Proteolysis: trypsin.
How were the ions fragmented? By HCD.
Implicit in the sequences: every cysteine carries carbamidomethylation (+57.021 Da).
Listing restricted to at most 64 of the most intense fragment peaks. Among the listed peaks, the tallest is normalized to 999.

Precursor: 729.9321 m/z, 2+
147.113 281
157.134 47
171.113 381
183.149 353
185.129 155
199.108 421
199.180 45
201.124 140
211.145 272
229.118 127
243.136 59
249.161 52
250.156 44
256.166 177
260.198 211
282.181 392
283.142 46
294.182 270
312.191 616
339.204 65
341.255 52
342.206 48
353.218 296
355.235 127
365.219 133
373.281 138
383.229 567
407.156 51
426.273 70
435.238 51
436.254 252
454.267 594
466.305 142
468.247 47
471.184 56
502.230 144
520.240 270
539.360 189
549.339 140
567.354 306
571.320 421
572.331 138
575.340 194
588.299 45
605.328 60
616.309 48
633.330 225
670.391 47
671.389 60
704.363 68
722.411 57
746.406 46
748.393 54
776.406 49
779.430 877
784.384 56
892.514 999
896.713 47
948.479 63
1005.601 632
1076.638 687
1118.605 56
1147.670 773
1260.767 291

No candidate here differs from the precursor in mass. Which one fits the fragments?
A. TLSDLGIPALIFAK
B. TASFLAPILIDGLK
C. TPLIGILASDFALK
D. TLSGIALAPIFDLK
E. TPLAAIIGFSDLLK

Option E, TPLAAIIGFSDLLK.

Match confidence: 0.99
Assignments: 892.514 = y8, 779.430 = y7, 1147.670 = y11, 1076.638 = y10, 1005.601 = y9, 312.191 = b3, 454.267 = b5, 383.229 = b4, 199.108 = b2, 282.181 = int. PLA, 171.113 = a2, 183.149 = int. PL-CO, 567.354 = b6, 353.218 = int. PLAA, 1260.767 = y12, 147.113 = y1, 211.145 = int. PL, 294.182 = b3-H2O, 436.254 = b5-H2O, 260.198 = y2, 575.340 = y5, 256.166 = int. LAA, 185.129 = int. LA, 466.305 = int. PLAAI, 201.124 = int. DL-CO, 549.339 = b6-H2O, 373.281 = y3, 365.219 = b4-H2O, 355.235 = a4, 229.118 = int. DL, 426.273 = a5, 722.411 = y6, 407.156 = int. GFSD, 157.134 = int. LA-CO